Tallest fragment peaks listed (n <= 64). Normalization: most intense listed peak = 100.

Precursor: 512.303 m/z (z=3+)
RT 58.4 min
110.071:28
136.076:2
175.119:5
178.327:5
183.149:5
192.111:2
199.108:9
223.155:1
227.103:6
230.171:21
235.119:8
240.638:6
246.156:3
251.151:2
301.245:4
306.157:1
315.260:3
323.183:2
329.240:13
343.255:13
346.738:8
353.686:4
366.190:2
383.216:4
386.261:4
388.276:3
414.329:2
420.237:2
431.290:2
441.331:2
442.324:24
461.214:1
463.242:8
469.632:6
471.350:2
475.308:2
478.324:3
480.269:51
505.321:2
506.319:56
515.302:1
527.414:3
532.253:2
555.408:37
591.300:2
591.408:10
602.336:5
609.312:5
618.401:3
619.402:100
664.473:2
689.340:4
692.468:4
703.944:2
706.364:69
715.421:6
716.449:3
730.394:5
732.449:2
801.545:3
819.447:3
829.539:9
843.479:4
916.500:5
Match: [TMT6plex]-IYIPLPEPHAR
Reliability: confident
Lower-ranked matches: none
Modified residues: a TMT 6/10/11-plex tag on the N-terminus | Chemical formula: C70[13C]4H116N17[15N]O17 | Theoretical neutral mass: 1533.8870 Da | Matched intensity: 74% | Bond coverage: 10 of 10 | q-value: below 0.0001 | Protein: Vacuolar protein sorting-associated protein 4B (VPS4B, O75351) | Order not fixed by the main ion series: none
Annotated peaks:
110.071:28 [imm(H)]
136.076:2 [imm(Y)]
175.119:5 [y1]
178.327:5 [?]
183.149:5 [?]
192.111:2 [y3^2]
199.108:9 [internal-PE-CO]
223.155:1 [?]
227.103:6 [internal-PE]
230.171:21 [cleaved tag]
235.119:8 [internal-PH]
240.638:6 [y4^2]
246.156:3 [y2]
251.151:2 [?]
301.245:4 [?]
306.157:1 [internal-PHA]
315.260:3 [a1]
323.183:2 [?]
329.240:13 [?]
343.255:13 [b1]
346.738:8 [?]
353.686:4 [y6^2]
366.190:2 [y3-NH3]
383.216:4 [y3]
386.261:4 [?]
388.276:3 [?]
414.329:2 [?]
420.237:2 [?]
431.290:2 [?]
441.331:2 [?]
442.324:24 [?]
461.214:1 [internal-PEPH]
463.242:8 [y4-NH3]
469.632:6 [?]
471.350:2 [?]
475.308:2 [?]
478.324:3 [a2]
480.269:51 [y4]
505.321:2 [?]
506.319:56 [b2]
515.302:1 [?]
527.414:3 [?]
532.253:2 [internal-PEPHA]
555.408:37 [?]
591.300:2 [y5-H2O]
591.408:10 [a3]
602.336:5 [?]
609.312:5 [y5]
618.401:3 [?]
619.402:100 [b3]
664.473:2 [?]
689.340:4 [y6-NH3]
692.468:4 [?]
703.944:2 [?]
706.364:69 [y6]
715.421:6 [?]
716.449:3 [b4]
730.394:5 [?]
732.449:2 [?]
801.545:3 [a5]
819.447:3 [y7]
829.539:9 [b5]
843.479:4 [?]
916.500:5 [y8]

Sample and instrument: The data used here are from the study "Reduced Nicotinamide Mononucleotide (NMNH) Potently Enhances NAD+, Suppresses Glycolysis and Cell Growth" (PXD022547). Species of origin: Homo sapiens. Recorded for this sample: material: cultured cells. enzyme=trypsin. Fragmentation: HCD; instrument: Orbitrap Fusion Lumos.